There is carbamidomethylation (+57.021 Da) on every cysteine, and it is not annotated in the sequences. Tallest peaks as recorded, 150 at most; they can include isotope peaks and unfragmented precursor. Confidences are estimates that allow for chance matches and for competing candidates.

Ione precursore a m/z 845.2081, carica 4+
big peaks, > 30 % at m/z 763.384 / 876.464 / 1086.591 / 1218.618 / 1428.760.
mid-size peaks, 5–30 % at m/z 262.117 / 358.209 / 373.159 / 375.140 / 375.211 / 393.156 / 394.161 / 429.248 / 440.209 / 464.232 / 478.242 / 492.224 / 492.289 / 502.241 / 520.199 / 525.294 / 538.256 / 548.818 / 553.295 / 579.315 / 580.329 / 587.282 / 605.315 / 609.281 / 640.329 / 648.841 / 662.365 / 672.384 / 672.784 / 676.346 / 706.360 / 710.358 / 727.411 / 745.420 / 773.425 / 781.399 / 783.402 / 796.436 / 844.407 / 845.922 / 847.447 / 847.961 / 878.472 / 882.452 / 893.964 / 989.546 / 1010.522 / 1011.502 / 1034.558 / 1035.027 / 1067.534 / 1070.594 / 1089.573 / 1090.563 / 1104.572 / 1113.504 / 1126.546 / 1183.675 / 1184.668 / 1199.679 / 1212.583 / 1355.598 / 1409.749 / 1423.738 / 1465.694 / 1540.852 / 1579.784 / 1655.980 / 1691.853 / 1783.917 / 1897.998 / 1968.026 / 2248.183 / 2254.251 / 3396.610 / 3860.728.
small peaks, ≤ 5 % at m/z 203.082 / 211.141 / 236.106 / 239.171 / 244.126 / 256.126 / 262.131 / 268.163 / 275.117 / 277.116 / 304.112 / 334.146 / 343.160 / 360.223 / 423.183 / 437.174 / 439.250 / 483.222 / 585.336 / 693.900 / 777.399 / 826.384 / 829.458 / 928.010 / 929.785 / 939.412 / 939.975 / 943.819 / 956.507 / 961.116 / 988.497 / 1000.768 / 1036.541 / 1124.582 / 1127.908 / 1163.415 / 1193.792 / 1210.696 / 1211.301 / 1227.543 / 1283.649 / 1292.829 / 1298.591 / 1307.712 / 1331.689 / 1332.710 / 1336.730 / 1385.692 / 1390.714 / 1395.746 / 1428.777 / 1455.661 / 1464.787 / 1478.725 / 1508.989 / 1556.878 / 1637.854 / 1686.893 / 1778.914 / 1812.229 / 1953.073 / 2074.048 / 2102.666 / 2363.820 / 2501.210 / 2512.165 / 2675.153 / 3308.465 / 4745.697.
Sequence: KSALLDSIQNLQVALTSKQQSLETAMSFVAR (90%)
Protein: Collagen alpha-3(VI) chain (Col6a3, E9PWQ3)
Position in protein: 2463-2493
Species: Mus musculus
Observed mass: 3376.803 Da
Order not fixed by the main ion series: K1-S7, I8-N10, Q12-V13, A14-L15, T16-S21, F28-R31
Assigned peaks: y7-H2O = 763.384, y8 = 882.452, y18 = 1968.026, y7 = 781.399, y4 = 492.289, y20-NH3^2 = 1089.573, y5 = 579.315, y9 = 1011.502, y16 = 1783.917, b10 = 1070.594, b21 = 2254.251, y6 = 710.358, b11 = 1183.675, b11 13C = 1184.668, b7^2 = 358.209, b14-NH3 = 1464.787, y10 = 1124.582

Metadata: Taxon: Mus musculus. Experimental condition: material: sperm from caudal epididymis; time: 8 weeks old; multiplexed genotypes: Tmem232 knockout and wild type. Peptides were generated by digestion with trypsin. Measurements were performed with timsTOF Pro as the instrument. The software merged each recognised isotope cluster into one peak at charge 1.